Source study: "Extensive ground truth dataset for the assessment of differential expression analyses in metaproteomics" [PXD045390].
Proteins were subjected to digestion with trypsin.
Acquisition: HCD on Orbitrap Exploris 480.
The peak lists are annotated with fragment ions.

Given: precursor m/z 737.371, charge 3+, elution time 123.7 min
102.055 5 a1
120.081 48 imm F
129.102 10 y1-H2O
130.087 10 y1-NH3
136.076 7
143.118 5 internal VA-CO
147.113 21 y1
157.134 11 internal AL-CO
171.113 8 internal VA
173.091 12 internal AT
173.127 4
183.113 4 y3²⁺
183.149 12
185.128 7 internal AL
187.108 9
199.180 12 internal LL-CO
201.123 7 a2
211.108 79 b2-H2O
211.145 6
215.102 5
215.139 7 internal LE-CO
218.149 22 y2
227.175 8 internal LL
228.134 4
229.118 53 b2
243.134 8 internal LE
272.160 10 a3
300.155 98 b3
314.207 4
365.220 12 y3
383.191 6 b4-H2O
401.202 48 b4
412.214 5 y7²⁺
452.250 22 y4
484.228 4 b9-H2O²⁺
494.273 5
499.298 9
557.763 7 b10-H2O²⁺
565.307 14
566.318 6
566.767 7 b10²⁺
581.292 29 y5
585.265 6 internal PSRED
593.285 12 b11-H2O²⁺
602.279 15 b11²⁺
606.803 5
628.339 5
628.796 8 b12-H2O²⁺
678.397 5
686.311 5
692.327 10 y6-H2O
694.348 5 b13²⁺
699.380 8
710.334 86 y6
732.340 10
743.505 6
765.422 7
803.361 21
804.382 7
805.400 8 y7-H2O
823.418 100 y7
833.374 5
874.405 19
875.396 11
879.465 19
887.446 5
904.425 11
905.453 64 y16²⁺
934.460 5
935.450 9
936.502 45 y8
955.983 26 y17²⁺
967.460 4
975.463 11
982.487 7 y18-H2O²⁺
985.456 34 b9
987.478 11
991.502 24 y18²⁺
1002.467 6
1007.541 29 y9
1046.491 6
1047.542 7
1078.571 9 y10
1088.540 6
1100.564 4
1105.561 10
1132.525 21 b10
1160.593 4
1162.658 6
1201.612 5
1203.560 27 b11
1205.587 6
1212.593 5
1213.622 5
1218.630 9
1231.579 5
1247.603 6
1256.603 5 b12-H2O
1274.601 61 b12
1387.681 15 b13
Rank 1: [Acetyl]-SVATPSREDFAALLEESFAK (confident)
Elemental formula: C98H152N24O34; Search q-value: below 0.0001; Residues the ladder does not order: S1-V2, P5-D9